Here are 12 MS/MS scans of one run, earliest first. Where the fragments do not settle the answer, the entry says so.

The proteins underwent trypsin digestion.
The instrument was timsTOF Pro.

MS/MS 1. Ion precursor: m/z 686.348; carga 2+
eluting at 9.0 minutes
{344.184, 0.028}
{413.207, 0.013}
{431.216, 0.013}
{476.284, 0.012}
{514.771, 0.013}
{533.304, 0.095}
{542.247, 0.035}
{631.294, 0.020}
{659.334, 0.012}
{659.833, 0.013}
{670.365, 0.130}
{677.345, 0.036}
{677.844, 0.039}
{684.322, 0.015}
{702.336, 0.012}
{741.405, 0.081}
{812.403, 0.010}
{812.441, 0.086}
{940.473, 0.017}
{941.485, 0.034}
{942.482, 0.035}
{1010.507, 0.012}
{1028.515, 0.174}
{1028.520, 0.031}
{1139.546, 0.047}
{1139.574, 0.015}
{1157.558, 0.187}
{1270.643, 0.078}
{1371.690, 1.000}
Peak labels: no assignments
Hits: none found
Precursor neutral mass: 1370.681 Da

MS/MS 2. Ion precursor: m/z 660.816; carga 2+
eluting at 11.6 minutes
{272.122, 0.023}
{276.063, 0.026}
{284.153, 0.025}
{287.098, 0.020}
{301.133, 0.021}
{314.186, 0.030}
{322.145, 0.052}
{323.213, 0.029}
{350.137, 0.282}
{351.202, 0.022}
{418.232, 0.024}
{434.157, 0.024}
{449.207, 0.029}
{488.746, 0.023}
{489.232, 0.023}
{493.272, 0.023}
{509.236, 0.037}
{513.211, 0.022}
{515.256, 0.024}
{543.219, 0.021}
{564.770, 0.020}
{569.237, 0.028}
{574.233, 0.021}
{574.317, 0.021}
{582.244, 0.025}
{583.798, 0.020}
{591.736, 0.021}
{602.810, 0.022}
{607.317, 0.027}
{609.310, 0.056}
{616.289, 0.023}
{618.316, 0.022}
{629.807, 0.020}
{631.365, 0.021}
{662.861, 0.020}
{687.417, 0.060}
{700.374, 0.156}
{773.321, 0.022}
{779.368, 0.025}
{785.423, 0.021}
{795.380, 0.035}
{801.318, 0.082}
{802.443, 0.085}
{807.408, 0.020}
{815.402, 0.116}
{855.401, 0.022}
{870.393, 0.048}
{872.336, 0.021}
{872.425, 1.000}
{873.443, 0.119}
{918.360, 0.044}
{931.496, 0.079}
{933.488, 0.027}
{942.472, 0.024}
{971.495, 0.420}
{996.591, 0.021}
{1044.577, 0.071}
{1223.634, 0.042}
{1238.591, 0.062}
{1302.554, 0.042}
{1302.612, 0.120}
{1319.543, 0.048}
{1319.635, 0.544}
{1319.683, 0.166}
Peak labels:
  700.374 y6
  815.402 y7
  872.425 y8
  971.495 y9
  350.137 b3
  449.207 b4
  855.401 y8-NH3
  322.145 a3
Hits:
  DAYVGDE(-h2o)AQSKR	15%
  DAYVGDEAQS(-h2o)KR	15%
Too few site-determining ions to place the modification firmly.
Precursor neutral mass: 1319.617 Da

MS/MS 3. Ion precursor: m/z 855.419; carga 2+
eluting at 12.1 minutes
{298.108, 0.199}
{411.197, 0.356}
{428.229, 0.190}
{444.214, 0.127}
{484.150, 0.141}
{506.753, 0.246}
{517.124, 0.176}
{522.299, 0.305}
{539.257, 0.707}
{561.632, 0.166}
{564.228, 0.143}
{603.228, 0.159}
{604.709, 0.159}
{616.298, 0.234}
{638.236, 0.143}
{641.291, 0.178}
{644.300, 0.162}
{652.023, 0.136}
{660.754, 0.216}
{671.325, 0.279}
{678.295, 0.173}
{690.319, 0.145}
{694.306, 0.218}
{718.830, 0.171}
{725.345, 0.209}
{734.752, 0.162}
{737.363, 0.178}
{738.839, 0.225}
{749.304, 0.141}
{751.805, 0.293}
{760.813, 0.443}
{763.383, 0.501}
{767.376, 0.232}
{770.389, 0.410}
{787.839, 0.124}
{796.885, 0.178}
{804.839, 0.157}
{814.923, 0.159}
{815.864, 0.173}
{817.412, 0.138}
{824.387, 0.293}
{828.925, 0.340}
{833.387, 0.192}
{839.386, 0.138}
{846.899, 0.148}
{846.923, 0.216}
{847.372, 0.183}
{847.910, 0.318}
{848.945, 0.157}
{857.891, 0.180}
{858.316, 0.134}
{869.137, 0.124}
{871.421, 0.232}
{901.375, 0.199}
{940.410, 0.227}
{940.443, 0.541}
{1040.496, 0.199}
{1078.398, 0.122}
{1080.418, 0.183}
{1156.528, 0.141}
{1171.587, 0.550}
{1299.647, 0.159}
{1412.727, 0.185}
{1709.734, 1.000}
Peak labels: no assignments
Hits: none found
Precursor neutral mass: 1708.823 Da

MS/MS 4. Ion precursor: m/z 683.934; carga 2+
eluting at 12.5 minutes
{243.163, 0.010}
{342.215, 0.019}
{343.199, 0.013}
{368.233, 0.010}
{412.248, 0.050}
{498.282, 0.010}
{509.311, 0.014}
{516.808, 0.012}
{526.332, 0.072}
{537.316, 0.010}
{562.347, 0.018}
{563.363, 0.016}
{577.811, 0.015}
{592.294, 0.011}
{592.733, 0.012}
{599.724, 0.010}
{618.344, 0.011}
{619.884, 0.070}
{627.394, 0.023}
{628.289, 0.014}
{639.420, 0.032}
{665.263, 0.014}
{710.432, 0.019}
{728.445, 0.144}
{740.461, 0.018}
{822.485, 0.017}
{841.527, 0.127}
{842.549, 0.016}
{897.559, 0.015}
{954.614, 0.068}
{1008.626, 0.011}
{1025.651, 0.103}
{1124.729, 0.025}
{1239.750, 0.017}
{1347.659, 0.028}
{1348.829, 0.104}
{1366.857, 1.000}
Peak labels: no assignments
Hits: not identified
Precursor neutral mass: 1365.853 Da

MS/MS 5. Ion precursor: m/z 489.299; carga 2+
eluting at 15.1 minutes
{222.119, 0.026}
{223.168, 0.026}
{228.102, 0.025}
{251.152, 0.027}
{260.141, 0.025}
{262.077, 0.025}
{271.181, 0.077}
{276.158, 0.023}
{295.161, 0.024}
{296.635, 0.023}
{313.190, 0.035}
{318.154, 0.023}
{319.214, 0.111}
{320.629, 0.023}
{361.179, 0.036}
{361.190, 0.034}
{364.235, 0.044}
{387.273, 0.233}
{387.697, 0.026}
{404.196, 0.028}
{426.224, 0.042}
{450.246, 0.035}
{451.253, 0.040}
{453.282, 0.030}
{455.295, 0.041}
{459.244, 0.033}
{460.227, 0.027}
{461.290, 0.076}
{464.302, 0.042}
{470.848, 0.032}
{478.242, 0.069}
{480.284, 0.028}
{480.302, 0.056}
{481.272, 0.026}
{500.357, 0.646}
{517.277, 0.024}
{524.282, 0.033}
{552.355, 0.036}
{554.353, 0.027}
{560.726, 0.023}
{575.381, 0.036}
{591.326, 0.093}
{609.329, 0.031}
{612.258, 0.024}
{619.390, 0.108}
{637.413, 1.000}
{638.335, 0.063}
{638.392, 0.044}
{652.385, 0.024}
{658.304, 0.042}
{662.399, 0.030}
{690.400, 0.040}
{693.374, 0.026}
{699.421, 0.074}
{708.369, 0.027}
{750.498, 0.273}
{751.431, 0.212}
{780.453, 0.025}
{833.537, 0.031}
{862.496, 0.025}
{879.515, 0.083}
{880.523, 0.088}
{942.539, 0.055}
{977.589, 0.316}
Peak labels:
  387.273 y3
  500.357 y4
  637.413 y5
  319.214 y5++
  750.498 y6
  833.537 y7
  228.102 b3
  478.242 b5
  591.326 b6
  690.400 b7
  271.181 y2-NH3
  460.227 b5-H2O
  450.246 a5
  662.399 a7
  977.589 precursor
  251.152 int. IH
  364.235 int. IHL
Hits:
  GST(-h2o)IHLVLR	75%
  GS(-h2o)TIHLVLR	15%
Too few site-determining ions to place the modification firmly.
Precursor neutral mass: 976.583 Da

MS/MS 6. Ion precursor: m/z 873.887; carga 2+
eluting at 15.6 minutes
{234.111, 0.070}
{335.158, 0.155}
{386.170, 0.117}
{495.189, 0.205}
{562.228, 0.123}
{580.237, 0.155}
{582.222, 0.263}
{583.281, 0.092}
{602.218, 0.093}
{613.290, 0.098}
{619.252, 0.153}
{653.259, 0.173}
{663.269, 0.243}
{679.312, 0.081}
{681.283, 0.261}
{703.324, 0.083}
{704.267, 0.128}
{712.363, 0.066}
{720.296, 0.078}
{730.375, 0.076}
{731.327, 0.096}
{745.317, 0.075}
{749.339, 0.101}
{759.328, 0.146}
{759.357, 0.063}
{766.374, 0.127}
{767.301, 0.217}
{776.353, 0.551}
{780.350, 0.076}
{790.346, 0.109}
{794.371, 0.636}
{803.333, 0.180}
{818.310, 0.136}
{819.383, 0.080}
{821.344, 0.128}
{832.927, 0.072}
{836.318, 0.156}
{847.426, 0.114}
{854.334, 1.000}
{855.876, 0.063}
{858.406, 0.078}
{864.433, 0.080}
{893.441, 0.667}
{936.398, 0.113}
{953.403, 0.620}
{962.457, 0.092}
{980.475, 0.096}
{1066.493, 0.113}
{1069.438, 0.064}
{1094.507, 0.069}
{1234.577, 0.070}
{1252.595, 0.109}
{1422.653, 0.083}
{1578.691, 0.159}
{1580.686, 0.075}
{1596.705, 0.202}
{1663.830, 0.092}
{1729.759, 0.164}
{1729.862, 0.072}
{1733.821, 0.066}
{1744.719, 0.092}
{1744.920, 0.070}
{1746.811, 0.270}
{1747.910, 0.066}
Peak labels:
  234.111 y2
  335.158 y3
  495.189 y4
  582.222 y5
  653.259 y6
  767.301 y7
  854.334 y8
  953.403 y9
  1066.493 y10
  580.237 b5
  681.283 b6
  794.371 b7
  893.441 b8
  980.475 b9
  1094.507 b10
  1252.595 b12
  836.318 y8-H2O
  562.228 b5-H2O
  663.269 b6-H2O
  776.353 b7-H2O
  962.457 b9-H2O
  1234.577 b12-H2O
  1596.705 b15-H2O
  766.374 a7
Hits:
  YNSSQTIVSNASC(cam)TTN	99%
PTMs: carbamidomethylation on C13
Chemical formula: C69H111N21O30S
Backbone bonds with an ion: 10 of 15
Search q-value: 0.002
Precursor neutral mass: 1745.759 Da

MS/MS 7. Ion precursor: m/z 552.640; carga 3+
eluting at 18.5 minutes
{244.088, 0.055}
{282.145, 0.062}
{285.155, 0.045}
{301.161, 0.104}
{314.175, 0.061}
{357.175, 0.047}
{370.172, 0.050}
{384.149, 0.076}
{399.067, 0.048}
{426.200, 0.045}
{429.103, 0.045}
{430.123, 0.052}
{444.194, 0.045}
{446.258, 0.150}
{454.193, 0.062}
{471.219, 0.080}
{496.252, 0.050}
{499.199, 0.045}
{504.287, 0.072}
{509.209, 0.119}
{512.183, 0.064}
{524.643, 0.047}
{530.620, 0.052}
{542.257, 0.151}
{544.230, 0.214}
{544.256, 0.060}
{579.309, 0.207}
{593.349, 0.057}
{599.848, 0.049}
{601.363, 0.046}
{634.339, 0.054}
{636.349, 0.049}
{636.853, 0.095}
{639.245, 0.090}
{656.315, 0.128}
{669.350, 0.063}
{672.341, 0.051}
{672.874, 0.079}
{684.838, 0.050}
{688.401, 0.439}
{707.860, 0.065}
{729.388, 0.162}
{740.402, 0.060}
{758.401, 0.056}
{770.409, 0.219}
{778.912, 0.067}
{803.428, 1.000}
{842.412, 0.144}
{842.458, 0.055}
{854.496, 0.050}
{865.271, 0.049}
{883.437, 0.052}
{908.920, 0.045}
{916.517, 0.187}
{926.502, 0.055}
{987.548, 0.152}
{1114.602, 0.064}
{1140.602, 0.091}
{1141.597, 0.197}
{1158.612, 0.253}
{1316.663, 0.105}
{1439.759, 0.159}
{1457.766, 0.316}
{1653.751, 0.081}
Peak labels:
  446.258 y4
  688.401 y6
  803.428 y7
  916.517 y8
  987.548 y9
  1158.612 y11
  636.349 y12++
  1457.766 y14
  729.388 y14++
  778.912 y15++
  314.175 b3
  669.350 b7
  740.402 b8
  634.339 b13++
  1140.602 y11-H2O
  1141.597 y11-NH3
  1439.759 y14-H2O
  770.409 y15-NH3++
  285.155 int. LGN
  357.175 int. DALG
Hits:
  VVDALGNAIDGK(cam)GEIK	70%
Precursor neutral mass: 1654.898 Da

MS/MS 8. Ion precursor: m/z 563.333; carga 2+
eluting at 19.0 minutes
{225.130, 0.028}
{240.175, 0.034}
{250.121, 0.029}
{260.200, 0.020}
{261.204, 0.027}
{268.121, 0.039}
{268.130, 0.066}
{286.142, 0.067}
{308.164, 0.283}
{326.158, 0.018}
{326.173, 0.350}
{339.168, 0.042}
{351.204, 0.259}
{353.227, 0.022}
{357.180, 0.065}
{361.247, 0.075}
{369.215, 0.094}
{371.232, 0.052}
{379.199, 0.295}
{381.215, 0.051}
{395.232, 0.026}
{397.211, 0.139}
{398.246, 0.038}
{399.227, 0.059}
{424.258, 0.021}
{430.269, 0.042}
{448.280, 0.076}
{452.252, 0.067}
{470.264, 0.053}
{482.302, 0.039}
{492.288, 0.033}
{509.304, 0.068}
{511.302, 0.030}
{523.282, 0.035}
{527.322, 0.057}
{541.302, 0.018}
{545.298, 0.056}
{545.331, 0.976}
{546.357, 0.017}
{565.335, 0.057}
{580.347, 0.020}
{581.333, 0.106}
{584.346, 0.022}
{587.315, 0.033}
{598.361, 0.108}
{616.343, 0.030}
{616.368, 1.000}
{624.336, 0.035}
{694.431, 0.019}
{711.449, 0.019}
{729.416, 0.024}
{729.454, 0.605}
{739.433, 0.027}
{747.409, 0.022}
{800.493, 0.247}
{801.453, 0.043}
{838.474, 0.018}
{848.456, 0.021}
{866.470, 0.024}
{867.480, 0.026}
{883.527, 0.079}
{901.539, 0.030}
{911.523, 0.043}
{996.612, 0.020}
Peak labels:
  260.200 y2
  361.247 y3
  448.280 y4
  545.331 y5
  616.368 y6
  729.454 y7
  800.493 y8
  901.539 y9
  326.173 b3
  397.211 b4
  581.333 b6
  866.470 b9
  430.269 y4-H2O
  527.322 y5-H2O
  598.361 y6-H2O
  711.449 y7-H2O
  883.527 y9-H2O
  996.612 y10-H2O
  308.164 b3-H2O
  379.199 b4-H2O
  492.288 b5-H2O
  747.409 b8-H2O
  848.456 b9-H2O
  369.215 a4
  838.474 a9
  268.130 int. PST-H2O
  286.142 int. PST
  357.180 int. APST
  399.227 int. PSTI
  867.480 b9 isotope
Hits:
  E(-h2o)ITALAPSTIK	50%
  EIT(-h2o)ALAPSTIK	40%
Too few site-determining ions to place the modification firmly.
Precursor neutral mass: 1124.651 Da

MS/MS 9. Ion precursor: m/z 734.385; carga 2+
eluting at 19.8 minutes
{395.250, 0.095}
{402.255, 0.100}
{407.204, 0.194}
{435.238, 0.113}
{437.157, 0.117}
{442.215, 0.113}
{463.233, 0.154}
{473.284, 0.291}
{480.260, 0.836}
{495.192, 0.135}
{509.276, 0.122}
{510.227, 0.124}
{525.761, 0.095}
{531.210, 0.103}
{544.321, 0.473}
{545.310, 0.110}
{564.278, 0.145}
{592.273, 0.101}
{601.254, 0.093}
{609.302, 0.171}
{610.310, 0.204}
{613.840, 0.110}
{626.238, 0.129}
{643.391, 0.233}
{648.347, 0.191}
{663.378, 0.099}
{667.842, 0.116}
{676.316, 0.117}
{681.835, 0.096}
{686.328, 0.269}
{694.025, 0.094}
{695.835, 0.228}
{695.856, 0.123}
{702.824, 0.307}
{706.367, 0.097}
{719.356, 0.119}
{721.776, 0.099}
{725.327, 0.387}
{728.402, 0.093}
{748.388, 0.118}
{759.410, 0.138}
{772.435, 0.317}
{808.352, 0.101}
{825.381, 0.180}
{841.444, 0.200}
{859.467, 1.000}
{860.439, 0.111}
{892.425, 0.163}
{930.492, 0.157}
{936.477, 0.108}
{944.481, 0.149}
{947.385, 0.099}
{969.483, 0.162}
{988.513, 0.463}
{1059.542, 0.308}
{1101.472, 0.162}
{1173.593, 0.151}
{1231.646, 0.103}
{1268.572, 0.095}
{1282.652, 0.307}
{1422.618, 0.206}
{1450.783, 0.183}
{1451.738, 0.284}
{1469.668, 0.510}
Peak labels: no assignments
Hits: not identified
Precursor neutral mass: 1466.755 Da

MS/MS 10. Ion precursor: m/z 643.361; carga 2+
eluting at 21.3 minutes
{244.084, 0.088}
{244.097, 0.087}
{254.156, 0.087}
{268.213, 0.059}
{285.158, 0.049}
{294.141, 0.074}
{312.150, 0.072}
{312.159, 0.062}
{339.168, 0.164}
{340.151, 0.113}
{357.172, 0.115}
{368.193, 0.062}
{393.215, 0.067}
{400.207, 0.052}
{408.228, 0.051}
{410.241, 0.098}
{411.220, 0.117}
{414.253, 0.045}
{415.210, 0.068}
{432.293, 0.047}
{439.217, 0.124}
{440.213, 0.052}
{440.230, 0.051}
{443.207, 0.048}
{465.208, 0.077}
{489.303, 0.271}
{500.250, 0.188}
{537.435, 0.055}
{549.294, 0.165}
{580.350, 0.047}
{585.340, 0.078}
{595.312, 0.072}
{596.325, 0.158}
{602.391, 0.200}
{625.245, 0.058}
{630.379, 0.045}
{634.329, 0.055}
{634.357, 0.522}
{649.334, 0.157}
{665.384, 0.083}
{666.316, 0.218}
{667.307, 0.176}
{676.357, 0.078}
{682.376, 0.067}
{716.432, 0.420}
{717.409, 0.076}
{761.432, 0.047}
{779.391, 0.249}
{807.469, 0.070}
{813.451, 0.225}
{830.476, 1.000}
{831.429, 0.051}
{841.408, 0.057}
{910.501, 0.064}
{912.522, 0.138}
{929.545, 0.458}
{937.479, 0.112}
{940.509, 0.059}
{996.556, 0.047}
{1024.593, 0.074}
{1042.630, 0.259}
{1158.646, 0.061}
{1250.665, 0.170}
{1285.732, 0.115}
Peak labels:
  489.303 y5
  602.391 y6
  716.432 y7
  830.476 y8
  929.545 y9
  1042.630 y10
  244.097 b2
  813.451 y8-NH3
  912.522 y9-NH3
  339.168 b3-H2O
  340.151 b3-NH3
  439.217 b4-NH3
  666.316 b6-H2O
  667.307 b6-NH3
  937.479 b9-H2O
  634.357 precursor-H2O++
  285.158 int. NLG
Hits:
  QDLVNNLGTIAK	90%
PTMs: none
Chemical formula: C55H96N16O19
Backbone bonds with an ion: 6 of 11
Precursor neutral mass: 1284.707 Da

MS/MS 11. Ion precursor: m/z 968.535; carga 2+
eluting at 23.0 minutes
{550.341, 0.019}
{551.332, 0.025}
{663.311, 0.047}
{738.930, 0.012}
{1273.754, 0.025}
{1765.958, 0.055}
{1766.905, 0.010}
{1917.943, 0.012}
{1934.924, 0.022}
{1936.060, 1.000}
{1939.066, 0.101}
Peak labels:
  1273.754 y12
  1765.958 y16
  663.311 b6
  1936.060 precursor
Hits:
  VAPEEHPVLLT(-h2o)EAPLNPK	15%
  VAPEEHPVLLTE(-h2o)APLNPK	10%
Too few site-determining ions to place the modification firmly.
Precursor neutral mass: 1935.055 Da

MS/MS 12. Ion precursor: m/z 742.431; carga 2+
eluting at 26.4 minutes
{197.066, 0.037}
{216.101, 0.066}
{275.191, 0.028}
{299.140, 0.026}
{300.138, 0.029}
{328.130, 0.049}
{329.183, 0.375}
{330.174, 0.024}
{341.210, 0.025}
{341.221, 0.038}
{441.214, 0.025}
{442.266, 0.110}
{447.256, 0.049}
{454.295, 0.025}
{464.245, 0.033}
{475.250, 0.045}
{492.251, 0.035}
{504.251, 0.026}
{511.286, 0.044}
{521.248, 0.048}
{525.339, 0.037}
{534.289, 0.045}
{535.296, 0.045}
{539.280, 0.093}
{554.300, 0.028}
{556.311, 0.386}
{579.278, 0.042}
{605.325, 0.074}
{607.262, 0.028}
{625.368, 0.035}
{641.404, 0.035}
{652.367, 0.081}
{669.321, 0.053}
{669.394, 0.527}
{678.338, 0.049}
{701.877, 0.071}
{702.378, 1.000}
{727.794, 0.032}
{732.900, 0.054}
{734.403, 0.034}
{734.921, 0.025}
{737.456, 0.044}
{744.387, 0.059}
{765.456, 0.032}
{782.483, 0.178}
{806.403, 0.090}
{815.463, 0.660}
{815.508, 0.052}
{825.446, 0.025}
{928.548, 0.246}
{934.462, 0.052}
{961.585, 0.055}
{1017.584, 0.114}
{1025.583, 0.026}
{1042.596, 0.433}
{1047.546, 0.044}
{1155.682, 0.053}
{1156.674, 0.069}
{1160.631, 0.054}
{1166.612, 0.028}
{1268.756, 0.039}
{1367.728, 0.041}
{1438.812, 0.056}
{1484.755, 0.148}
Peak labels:
  447.256 y5
  534.289 y6
  605.325 y7
  702.378 y8
  815.463 y9
  928.548 y10
  1042.596 y11
  1155.682 y12
  1268.756 y13
  216.101 b2
  329.183 b3
  442.266 b4
  556.311 b5
  669.394 b6
  782.483 b7
  539.280 b5-NH3
  652.367 b6-NH3
  765.456 b7-NH3
  341.221 int. LLN
Hits:
  (cam)-SALLNIIPASTGAAK	70%
Precursor neutral mass: 1482.847 Da